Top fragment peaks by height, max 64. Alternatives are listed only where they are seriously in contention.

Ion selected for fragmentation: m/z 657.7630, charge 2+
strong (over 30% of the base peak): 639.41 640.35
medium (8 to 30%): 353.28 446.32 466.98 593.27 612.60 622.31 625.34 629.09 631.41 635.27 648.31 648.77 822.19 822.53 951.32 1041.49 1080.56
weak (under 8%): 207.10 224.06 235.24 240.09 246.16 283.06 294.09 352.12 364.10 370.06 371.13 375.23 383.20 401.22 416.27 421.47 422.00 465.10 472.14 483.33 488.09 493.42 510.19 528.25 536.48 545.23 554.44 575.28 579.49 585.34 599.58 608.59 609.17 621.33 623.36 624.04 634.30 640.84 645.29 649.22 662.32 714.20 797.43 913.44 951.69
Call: YAEEC(+57.02)SEAEAR [very high, 99%]
Modified residues: carbamidomethylation on C5 | Molecular formula: C52H79N15O23S | Precursor mass error: -6.0 ppm | Share of listed intensity explained: 27% | Cleavages seen: 8 of 10 | Protein match: Cilia- and flagella-associated protein 58 central coiled coil domain-containing protein (AB1Y20_019446, A0AB34JSE7) | Residues: 445-455 | Protein's organism: Prymnesium parvum | Order taken from the database: Y1-A2, A10-R11
Annotation: a(2) 207.10; b(2) 235.24; y(2) 246.16; b(3) 364.10; y(3) 375.23; y(4) 446.32; b(4) 493.42; y(5) 575.28; a(5) 625.34; b(5)-H2O 635.27; y(6)-NH3 645.29; parent-H2O++ 648.77; y(6) 662.32; y(7) 822.19; y(8) 951.32; a(9) 1041.49; y(9) 1080.56

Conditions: The sample comes from Prymnesium parvum. Sample conditions: strain: 12B1; material: lyophilized cell pellet; extract: tryptic peptides (urea/SDS lysate). Peptides were generated by digestion with trypsin. Spectra were acquired by CID fragmentation; the instrument was Orbitrap Fusion. The fragment scans are low resolution (about ±0.5 m/z).